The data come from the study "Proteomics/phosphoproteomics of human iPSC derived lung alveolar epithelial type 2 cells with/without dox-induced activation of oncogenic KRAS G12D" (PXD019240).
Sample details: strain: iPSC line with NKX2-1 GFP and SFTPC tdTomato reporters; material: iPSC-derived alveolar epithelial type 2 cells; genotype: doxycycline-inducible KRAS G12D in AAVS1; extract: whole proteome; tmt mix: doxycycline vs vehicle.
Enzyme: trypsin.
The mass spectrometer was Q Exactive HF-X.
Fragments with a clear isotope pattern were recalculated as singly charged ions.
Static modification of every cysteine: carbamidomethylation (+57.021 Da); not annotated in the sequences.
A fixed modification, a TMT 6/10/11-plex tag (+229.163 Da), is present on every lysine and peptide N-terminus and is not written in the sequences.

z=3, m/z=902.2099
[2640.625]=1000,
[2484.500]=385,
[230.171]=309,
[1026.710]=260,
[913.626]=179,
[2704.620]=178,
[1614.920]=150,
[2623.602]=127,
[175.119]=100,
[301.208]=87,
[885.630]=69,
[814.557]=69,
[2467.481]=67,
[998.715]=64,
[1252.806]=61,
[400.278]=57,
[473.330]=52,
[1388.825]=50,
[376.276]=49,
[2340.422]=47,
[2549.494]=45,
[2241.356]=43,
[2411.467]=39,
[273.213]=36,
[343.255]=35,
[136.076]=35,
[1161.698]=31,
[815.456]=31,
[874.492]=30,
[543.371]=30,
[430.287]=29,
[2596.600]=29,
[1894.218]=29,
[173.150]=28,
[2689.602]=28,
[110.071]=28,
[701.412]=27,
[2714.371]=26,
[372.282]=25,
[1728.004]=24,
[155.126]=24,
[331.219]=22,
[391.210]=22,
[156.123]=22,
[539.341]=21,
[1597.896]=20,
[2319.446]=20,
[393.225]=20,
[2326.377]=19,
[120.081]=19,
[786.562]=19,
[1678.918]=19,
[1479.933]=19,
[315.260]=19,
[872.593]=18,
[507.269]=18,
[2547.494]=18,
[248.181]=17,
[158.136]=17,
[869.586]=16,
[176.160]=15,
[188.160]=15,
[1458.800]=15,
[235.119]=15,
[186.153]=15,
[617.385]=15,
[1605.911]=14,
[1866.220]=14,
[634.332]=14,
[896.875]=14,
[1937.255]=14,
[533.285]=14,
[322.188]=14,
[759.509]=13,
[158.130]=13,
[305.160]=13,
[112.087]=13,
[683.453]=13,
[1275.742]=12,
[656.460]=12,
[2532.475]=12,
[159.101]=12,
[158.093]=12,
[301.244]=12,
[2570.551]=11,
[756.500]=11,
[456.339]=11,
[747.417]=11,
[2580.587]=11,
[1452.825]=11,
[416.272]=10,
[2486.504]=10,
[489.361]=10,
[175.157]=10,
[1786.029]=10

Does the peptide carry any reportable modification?
Yes, the following: oxidation on M16.

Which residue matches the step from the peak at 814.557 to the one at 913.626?
With a residue mass of 99.068, valine (V) matches the gap of 99.069.

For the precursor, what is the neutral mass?
Result 2703.608 Da; calc: (m/z − 1.00728) × 3.

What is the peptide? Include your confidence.
- AVGKVIPELNGKLTGM(ox)AFR, confident

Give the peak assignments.
whole tag (230.171), b6 (1026.710), b5 (913.626), precursor (2704.620), y13-CH4SO (1614.920), y1 (175.119), b1 (301.208), a5 (885.630), b4 (814.557), a6 (998.715), b8 (1252.806), b2 (400.278), y11-CH4SO (1388.825), y18-CH4SO (2340.422), y17-CH4SO (2241.356), a1 (273.213), y9-CH4SO (1161.698), b12 (1894.218), a2 (372.282), y14-CH4SO (1728.004), b17-CH4SO (2319.446), y3 (393.225), immonium F (120.081), a4 (786.562), y13 (1678.918), b10 (1479.933), a12 (1866.220), y6-CH4SO (634.332), y5-CH4SO (533.285), y2 (322.188), y2-NH3 (305.160), immonium R-NH3 (112.087), b9(2+) (683.453), y10-CH4SO (1275.742), y1-NH3 (158.093), y7-CH4SO (747.417), y11 (1452.825)

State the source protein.
Glyceraldehyde-3-phosphate dehydrogenase (GAPDH, P04406), residues 216 to 234.

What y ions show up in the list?
y1, y2, y3, y11 and y13.

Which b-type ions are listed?
b1, b2, b4, b5, b6, b8, b9, b10 and b12.